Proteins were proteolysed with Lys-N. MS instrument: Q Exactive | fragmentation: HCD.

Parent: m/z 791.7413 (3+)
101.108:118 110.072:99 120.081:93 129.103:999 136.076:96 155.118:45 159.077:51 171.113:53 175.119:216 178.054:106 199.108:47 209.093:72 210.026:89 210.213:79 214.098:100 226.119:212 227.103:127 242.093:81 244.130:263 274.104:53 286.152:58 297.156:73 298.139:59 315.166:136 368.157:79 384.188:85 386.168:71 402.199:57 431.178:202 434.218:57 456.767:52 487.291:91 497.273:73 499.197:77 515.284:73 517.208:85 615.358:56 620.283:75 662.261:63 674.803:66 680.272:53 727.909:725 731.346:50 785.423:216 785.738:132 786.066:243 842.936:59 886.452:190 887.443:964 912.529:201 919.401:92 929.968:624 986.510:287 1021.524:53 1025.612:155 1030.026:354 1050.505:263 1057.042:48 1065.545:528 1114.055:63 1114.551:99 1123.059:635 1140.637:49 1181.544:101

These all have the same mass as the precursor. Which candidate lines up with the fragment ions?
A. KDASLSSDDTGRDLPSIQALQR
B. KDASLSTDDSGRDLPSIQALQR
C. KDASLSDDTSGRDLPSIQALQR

Option A. How many b and y ions match? 22 for A, 19 for B and 19 for C.

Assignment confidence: almost certain
Ions assigned:
mz,ion
101.108,a(1)
159.077,internal AS
175.119,y(1)
226.119,b(2)-H2O
227.103,b(2)-NH3
244.130,b(2)
274.104,internal DAS
286.152,y(2)-NH3
297.156,b(3)-H2O
298.139,b(3)-NH3
315.166,b(3)
384.188,b(4)-H2O
402.199,b(4)
456.767,y(8)++
487.291,a(5)
497.273,b(5)-H2O
515.284,b(5)
615.358,y(5)
674.803,b(13)++
727.909,y(13)++
731.346,b(14)++
785.423,y(14)++
785.738,prec-H2O+++
786.066,prec-NH3+++
842.936,y(15)++
886.452,y(16)++
912.529,y(8)
919.401,b(9)
929.968,y(17)++
986.510,y(18)++
1025.612,y(9)
1030.026,y(19)++
1065.545,y(20)++
1114.055,y(21)-H2O++
1114.551,y(21)-NH3++
1123.059,y(21)++
1140.637,y(10)